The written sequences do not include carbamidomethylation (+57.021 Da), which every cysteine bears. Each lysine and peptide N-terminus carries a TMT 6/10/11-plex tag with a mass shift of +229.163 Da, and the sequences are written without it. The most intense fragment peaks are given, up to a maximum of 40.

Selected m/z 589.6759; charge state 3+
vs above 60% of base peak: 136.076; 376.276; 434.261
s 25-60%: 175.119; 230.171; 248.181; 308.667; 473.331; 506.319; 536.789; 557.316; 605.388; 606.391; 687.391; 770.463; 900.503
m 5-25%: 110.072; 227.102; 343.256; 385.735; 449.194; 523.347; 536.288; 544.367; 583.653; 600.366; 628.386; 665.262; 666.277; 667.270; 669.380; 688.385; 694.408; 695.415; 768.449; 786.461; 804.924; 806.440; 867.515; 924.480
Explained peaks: 376.276 y_1 +K, 473.331 y_2 +P, 544.367 y_3 +A, 770.463 y_5 +PE, 385.735 y_5++, 867.515 y_6 +P, 434.261 y_6++, 687.391 b_4, 786.461 b_5 +V, 900.503 b_6 +N, 669.380 b_4-H2O, 768.449 b_5-H2O, 230.171 whole tag
Rank 1: ELQSVNPPEAPK [0.98]
PTMs: only the fixed ones; Elemental formula: C73[13C]8H133N17[15N]2O24; Intensity explained: 41%; From protein: G-patch domain and KOW motifs-containing protein (Gpkow, G3V8Z3); Position in protein: 54-65; Organism: Rattus norvegicus; Observed mass: 1766.006 Da; Order not fixed by the main ion series: E1-S4, P8-E9

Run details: The analysed material came from Rattus norvegicus. The sample: material: adenohypophysis; multiplexed conditions: negative control and GnRH (gonadorelin) treated. enzyme=trypsin. The spectra come from Q Exactive HF, and fragmentation was by HCD.